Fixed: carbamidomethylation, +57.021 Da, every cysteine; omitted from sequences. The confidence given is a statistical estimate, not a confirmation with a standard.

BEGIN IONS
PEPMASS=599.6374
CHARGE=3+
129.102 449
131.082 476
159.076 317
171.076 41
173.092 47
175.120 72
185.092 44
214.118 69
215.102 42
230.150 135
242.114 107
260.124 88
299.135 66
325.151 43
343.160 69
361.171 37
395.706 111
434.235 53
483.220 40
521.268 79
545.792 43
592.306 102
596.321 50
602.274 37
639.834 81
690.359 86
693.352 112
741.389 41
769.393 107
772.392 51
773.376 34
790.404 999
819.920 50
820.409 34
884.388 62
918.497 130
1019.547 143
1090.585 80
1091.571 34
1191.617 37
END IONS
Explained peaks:
y1+ +R 175.120
y4+ +SAT 434.235
y5+ +S 521.268
y6+ +A 592.306
y7+ +T 693.352
y8+ +P 790.404
y8++ 395.706
y9+ +K 918.497
y10+ +T 1019.547
y11+ +A 1090.585
y11++ 545.792
y12++ +T 596.321
y13++ +S 639.834
y14++ +T 690.359
y16++ +GT 769.393
y17++ +T 819.920
b2+ +SA 159.076
b3+ +T 260.124
y8-H2O+ 772.392
y8-NH3+ 773.376
b3-H2O+ 242.114
b4-H2O+ 299.135
a2+ 131.082
internal-AT 173.092
internal-TK 230.150
internal-TGTT 361.171
Proposed peptide: SATGTTSTATKPTASSATR (confidence 99%)
Chemical formula: C71H125N23O31 | Calculated mass: 1795.8912 Da | Precursor error: -0.5 ppm | Share of listed intensity explained: 78% | Backbone bonds with an ion: 14 of 18 | Protein match: ELK domain-containing protein (NCU04826, Q7S6K9) | Taxon: Neurospora crassa | Measured neutral mass: 1795.890 Da | Order taken from the database: S1-A2, G4-T5, S16-T18

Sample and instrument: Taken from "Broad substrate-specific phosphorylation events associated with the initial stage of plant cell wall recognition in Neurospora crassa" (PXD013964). Sample from Neurospora crassa. Sample details: strain: FGSC 2489; genotype: wild type; medium: Vogel's salts, pre-grown on 2% sucrose; treatment: glucomannodextrins; dose: 2 mM; time: 2 minute. For digestion, trypsin was used. Instrument of acquisition: Q Exactive.